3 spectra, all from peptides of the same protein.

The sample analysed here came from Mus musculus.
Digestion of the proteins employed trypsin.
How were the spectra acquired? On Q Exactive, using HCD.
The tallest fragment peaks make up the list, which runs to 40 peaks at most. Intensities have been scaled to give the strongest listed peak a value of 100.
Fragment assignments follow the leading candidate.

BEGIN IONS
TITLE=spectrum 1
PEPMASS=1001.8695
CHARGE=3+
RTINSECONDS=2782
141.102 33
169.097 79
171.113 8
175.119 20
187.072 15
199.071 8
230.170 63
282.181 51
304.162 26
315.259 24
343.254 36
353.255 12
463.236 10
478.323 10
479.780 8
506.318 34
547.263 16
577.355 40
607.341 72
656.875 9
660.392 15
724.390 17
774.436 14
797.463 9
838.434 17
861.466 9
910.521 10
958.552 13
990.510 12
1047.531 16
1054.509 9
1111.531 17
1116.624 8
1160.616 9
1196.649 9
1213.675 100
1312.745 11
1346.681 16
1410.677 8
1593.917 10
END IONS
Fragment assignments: 141.102 [PA-CO internal] | 169.097 [PA internal] | 171.113 [GL internal] | 175.119 [y1] | 187.072 [EG internal] | 230.170 [whole tag] | 282.181 [PAL internal] | 304.162 [y2] | 315.259 [a1] | 343.254 [b1] | 478.323 [a2] | 479.780 [y6++] | 506.318 [b2] | 577.355 [b3] | 607.341 [y9++] | 656.875 [y10++] | 660.392 [b4-CH4SO] | 724.390 [b4] | 774.436 [b5-CH4SO] | 797.463 [y13++] | 838.434 [b5] | 861.466 [b6-CH4SO] | 958.552 [y6] | 990.510 [b7-CH4SO] | 1047.531 [b8-CH4SO] | 1054.509 [b7] | 1111.531 [b8] | 1116.624 [y8] | 1160.616 [b9-CH4SO] | 1196.649 [y9-NH3] | 1213.675 [y9] | 1312.745 [y10] | 1346.681 [b11-CH4SO] | 1410.677 [b11] | 1593.917 [y13]
Top hit: [+229.1629]-IYAM[+15.9949]NSEGLGEPALVPGTPK[+229.1629]AEER, probability 0.99

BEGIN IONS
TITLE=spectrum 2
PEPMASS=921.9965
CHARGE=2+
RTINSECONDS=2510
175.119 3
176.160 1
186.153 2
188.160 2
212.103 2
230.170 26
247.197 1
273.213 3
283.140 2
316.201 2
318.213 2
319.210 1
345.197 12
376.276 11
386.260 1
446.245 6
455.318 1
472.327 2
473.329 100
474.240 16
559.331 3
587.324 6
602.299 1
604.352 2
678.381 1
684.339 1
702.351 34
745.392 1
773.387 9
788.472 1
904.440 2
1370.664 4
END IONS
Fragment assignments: 212.103 [PN internal] | 230.170 [whole tag] | 283.140 [APN internal] | 345.197 [b1] | 376.276 [y1] | 446.245 [a2] | 455.318 [y2-H2O] | 473.329 [y2] | 474.240 [b2] | 559.331 [a3] | 587.324 [b3] | 684.339 [b4-H2O] | 702.351 [b4] | 745.392 [a5] | 773.387 [b5] | 788.472 [y5] | 1370.664 [b11]
Top hit: [+229.1629]-DEIDAPNASLDPK[+229.1629], probability 0.99

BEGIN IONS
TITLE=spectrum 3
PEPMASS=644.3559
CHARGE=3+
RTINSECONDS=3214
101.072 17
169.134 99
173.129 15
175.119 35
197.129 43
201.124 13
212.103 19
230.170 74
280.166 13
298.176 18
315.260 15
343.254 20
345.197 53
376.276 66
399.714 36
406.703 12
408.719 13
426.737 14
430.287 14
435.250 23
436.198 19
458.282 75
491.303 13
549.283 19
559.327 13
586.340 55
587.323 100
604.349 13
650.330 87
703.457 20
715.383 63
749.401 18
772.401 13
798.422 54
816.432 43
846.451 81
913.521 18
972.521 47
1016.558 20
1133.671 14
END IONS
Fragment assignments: 101.072 [immonium Q] | 169.134 [PV-CO internal] | 173.129 [TV-CO internal] | 175.119 [y1] | 197.129 [PV internal] | 201.124 [TV internal] | 230.170 [whole tag] | 280.166 [PVT-H2O internal] | 298.176 [PVT internal] | 345.197 [b1] | 430.287 [a2] | 436.198 [y3] | 458.282 [b2] | 549.283 [y4] | 559.327 [a3] | 587.323 [b3] | 650.330 [y5] | 715.383 [b4] | 749.401 [y6] | 798.422 [b5-H2O] | 816.432 [b5] | 846.451 [y7] | 972.521 [b7] | 1016.558 [y9]
Top hit: [+229.1629]-DIEQTVGLPVTLTC[+57.0215]R, probability 0.99

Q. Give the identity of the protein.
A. Titin (Ttn, A2ASS6).